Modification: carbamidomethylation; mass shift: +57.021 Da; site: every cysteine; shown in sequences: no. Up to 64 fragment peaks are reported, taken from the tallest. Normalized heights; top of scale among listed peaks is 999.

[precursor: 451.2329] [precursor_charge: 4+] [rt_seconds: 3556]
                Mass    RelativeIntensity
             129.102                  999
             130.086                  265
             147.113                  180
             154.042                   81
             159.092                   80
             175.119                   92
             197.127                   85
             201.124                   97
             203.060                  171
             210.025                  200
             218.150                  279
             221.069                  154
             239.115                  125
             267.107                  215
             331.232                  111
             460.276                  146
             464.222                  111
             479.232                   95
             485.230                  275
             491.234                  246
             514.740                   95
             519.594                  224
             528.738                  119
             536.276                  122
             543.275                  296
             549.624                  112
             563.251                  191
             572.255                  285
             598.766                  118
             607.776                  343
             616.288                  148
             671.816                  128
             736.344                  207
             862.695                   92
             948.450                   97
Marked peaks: [(147.113, "y1"), (218.150, "y2"), (331.232, "y3"), (460.276, "y4"), (267.107, "b2"), (464.222, "b7++"), (528.738, "b8++"), (572.255, "b9++"), (607.776, "b10++"), (671.816, "b11++"), (736.344, "b12++"), (491.234, "b12+++"), (129.102, "y1-H2O"), (130.086, "y1-NH3"), (201.124, "y2-NH3"), (563.251, "b9-H2O++"), (598.766, "b10-H2O++"), (239.115, "a2")]
Rank 1: HEEIFRDESAKEIAK - secure, 99%
PTMs: none
Formula: C78H124N22O27
Calculated monoisotopic mass: 1800.9006 Da
Precursor error: +1.0 ppm
Matched intensity: 63%
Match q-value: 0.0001

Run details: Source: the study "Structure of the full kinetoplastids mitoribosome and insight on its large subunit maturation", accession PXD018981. Species listed for the study: Leishmania tarentolae and Trypanosoma cruzi cruzi. Protein cleavage by trypsin. Recorded on Q Exactive.